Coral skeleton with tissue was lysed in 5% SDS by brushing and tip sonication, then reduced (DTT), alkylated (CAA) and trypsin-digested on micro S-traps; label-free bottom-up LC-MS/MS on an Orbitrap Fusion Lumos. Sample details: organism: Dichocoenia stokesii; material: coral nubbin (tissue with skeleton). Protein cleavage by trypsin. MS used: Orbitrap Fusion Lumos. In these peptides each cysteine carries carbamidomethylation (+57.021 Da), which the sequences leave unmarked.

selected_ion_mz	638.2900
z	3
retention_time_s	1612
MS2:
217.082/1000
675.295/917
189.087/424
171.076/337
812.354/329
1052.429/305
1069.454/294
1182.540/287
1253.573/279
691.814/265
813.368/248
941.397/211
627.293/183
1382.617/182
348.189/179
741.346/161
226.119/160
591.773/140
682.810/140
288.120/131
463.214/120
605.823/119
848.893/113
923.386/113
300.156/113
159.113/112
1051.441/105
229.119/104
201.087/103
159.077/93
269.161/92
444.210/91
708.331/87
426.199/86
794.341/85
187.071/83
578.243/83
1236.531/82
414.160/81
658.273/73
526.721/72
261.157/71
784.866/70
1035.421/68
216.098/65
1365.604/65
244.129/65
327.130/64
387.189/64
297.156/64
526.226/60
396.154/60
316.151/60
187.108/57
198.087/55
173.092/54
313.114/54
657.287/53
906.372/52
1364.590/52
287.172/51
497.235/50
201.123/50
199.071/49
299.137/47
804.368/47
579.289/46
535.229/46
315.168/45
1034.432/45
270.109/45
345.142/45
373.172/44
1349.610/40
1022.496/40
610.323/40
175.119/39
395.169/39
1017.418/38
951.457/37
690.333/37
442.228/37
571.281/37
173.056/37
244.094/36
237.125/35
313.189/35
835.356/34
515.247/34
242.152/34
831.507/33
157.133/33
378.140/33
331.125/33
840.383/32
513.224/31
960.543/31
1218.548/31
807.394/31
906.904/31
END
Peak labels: 261.157 (y2) | 348.189 (y3) | 463.214 (y4) | 578.243 (y5) | 675.295 (y6) | 812.354 (y7) | 941.397 (y8) | 1069.454 (y9) | 535.229 (y9++) | 1182.540 (y10) | 591.773 (y10++) | 1253.573 (y11) | 627.293 (y11++) | 1382.617 (y12) | 691.814 (y12++) | 741.346 (y13++) | 784.866 (y14++) | 813.368 (y15++) | 848.893 (y16++) | 217.082 (b2) | 288.120 (b3) | 345.142 (b4) | 244.129 (y2-NH3) | 657.287 (y6-H2O) | 658.273 (y6-NH3) | 794.341 (y7-H2O) | 923.386 (y8-H2O) | 1051.441 (y9-H2O) | 1052.429 (y9-NH3) | 526.226 (y9-H2O++) | 526.721 (y9-NH3++) | 1365.604 (y12-NH3) | 682.810 (y12-H2O++) | 804.368 (y15-H2O++) | 840.383 (y16-NH3++) | 199.071 (b2-H2O) | 270.109 (b3-H2O) | 327.130 (b4-H2O) | 414.160 (b5-H2O) | 189.087 (a2) | 159.077 (int(N[+0.9840]A-CO)) | 159.113 (int(SV-CO)) | 173.092 (int(EA-CO)) | 187.071 (int(N[+0.9840]A)) | 187.108 (int(SV)) | 198.087 (int(AGS-H2O)) | 201.087 (int(EA)) | 201.123 (int(VE-CO)) | 216.098 (int(AGS)) | 229.119 (int(VE)) | 242.152 (int(IQ)) | 244.094 (int(N[+0.9840]AG)) | 300.156 (int(VEA)) | 313.189 (int(AIQ)) | 315.168 (int(AGSV)) | 316.151 (int(SVE)) | 331.125 (int(N[+0.9840]AGS)) | 373.172 (int(GSVE)) | 387.189 (int(SVEA)) | 395.169 (int(QEH)) | 442.228 (int(EAIQ))
Rank 1: TN[+0.9840]AGSVEAIQEHPN[+0.9840]DSNK (confidence 0.98)
Mods: deamidation on N2 and deamidation on N14 | Elemental formula: C77H121N23O34 | Theoretical neutral mass: 1911.8446 Da | Precursor error: +1.8 ppm | Explained intensity: 78% | Bond coverage: 15 of 17 | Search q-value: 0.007 | Precursor neutral mass: 1911.848 Da